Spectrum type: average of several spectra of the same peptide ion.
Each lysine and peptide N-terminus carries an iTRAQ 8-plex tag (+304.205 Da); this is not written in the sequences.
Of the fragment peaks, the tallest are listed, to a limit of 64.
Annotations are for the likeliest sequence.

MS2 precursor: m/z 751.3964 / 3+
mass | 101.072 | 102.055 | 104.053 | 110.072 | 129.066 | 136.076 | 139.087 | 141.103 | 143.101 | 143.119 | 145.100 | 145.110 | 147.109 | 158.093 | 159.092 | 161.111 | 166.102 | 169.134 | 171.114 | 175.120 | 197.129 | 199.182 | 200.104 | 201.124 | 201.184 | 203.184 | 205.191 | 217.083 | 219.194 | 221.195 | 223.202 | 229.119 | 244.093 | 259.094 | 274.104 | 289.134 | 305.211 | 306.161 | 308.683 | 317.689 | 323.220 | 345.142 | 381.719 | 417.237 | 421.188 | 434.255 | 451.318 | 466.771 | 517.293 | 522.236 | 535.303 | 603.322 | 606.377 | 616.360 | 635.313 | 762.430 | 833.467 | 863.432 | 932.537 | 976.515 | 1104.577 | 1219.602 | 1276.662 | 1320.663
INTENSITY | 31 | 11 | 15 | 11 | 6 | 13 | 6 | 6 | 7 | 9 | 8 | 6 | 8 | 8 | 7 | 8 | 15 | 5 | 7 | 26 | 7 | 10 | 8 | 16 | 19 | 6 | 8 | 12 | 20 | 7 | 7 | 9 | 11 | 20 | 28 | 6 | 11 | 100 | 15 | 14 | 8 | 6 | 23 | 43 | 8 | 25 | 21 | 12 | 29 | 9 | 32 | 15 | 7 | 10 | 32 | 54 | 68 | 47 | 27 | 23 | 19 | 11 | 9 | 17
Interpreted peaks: y2 at 306.161 | b5 at 833.467 | b4 at 762.430 | y7 at 863.432 | y5 at 635.313 | b2 at 535.303 | Imm-Q at 101.072 | b2-H2O at 517.293 | TDG internal at 274.104 | b6 at 932.537 | y1 at 175.120 | b1 at 434.255 | y8 at 976.515 | y10 at 1104.577 | y12 at 1320.663 | TV internal at 201.124 | Imm-M at 104.053 | TD internal at 217.083 | DGA internal at 244.093 | intact tag at 305.211 | y11 at 1219.602 | Imm-E at 102.055 | b3-H2O at 616.360 | y4 at 522.236 | b10 at 1276.662 | ID internal at 229.119 | AV-CO internal at 143.119 | y3 at 421.188 | QA internal at 200.104 | y1-NH3 at 158.093 | a3 at 606.377 | AV internal at 171.114 | TDGA internal at 345.142 | GA internal at 129.066 | y2-NH3 at 289.134
Ranking:
#1 ETVQAVTDGALIDITDMR | 0.99
PTMs: only the fixed ones
Theoretical neutral mass: 2251.1673 Da
Bonds covered: 14 of 17
Organism: Escherichia coli
Stretches of unproven order: V3-Q4, G9-A10, I12-D13

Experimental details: Source organism: Escherichia coli. The spectra were recorded with HCD fragmentation.